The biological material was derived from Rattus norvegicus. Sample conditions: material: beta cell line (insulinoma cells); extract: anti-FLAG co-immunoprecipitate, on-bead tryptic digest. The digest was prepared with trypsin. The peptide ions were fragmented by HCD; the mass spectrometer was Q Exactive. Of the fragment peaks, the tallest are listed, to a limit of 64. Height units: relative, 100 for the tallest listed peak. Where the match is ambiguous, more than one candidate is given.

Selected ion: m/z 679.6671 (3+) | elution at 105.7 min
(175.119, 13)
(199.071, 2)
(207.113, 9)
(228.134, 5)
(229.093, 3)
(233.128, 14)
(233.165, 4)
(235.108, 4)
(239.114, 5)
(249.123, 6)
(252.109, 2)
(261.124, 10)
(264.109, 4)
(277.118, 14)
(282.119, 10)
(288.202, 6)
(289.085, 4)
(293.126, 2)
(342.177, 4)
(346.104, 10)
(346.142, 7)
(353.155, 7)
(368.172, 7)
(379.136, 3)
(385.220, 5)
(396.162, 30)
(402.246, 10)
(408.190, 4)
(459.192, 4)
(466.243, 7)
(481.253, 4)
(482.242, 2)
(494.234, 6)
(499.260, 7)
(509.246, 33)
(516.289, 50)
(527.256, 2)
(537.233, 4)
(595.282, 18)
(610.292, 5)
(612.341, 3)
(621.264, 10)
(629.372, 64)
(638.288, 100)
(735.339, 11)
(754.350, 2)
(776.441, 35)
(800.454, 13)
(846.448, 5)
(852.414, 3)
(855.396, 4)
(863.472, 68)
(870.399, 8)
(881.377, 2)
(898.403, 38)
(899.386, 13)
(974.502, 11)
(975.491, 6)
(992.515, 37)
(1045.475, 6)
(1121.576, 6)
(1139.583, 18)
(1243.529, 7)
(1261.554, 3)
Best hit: (carb)-THNLEPYFESFINNLR
Estimated confidence: 0.90
Modifications: carbamylation on the N-terminus; Chemical formula: C92H133N25O28; Mass error: +2.1 ppm; Bond coverage: 14 of 15; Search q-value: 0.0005; Protein's organism: Homo sapiens
Fragment ions:
mz,ion
638.288,b5
863.472,y7
629.372,y5
516.289,y4
898.403,b7
992.515,y8
776.441,y6
509.246,b4
396.162,b3
1139.583,y9
277.118,int(FE)
233.128,int(PY-CO)
175.119,y1
974.502,y8-H2O
735.339,b6
402.246,y3
261.124,int(PY)
621.264,b5-NH3
282.119,b2
207.113,int(SF-CO)
368.172,b6 2+
1243.529,b10-H2O
499.260,y4-NH3
249.123,int(FE-CO)
1045.475,b8
1121.576,y9-H2O
494.234,int(HNLE)
288.202,y2
975.491,y8-NH3
610.292,a5
228.134,int(NL)
846.448,y7-NH3
385.220,y3-NH3
481.253,a4
264.109,b2-H2O
342.177,int(INN)
408.190,int(PYF)
537.233,int(EPYF)
235.108,int(SF)
612.341,y5-NH3
229.093,int(NN)
379.136,b3-NH3
1261.554,b10
881.377,b7-NH3
252.109,int(HN)